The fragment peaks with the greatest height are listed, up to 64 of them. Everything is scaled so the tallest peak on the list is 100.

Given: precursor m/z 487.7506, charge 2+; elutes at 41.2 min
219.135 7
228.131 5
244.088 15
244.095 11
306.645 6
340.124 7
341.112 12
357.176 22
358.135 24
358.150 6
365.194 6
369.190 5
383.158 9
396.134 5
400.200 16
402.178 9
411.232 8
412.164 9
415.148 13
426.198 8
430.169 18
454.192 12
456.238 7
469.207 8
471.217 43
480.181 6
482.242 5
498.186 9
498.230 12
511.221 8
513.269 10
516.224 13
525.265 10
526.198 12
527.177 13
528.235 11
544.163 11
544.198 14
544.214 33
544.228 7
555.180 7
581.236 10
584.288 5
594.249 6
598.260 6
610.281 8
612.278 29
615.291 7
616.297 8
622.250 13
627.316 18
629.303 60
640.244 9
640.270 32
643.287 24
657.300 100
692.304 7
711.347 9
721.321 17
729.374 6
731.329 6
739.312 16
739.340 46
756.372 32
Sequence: INENWVVT
Assignment confidence: 98%
Also possible: none found
Modifications: none
Calculated mass: 973.4869 Da
Mass error: -0.3 ppm
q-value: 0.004
Source protein: Chymotrypsinogen A (P00766)
Neutral mass: 973.487 Da
Cleavage: one end was not made by the enzyme
Peak identities:
- y2, 219.14
- b2, 228.13
- NEN-H2O internal, 340.12
- b3, 357.18
- NEN internal, 358.14
- NWV internal, 400.20
- ENW-H2O internal, 412.16
- ENW internal, 430.17
- b4-NH3, 454.19
- b4, 471.22
- NENW internal, 544.21
- a5, 629.30
- b5-NH3, 640.27
- b5, 657.30
- b6-NH3, 739.34
- b6, 756.37

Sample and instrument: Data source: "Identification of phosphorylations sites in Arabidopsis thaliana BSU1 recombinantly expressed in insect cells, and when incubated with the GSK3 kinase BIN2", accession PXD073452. In terms of species, the sample is from Arabidopsis thaliana. Proteolysis was carried out with chymotrypsin.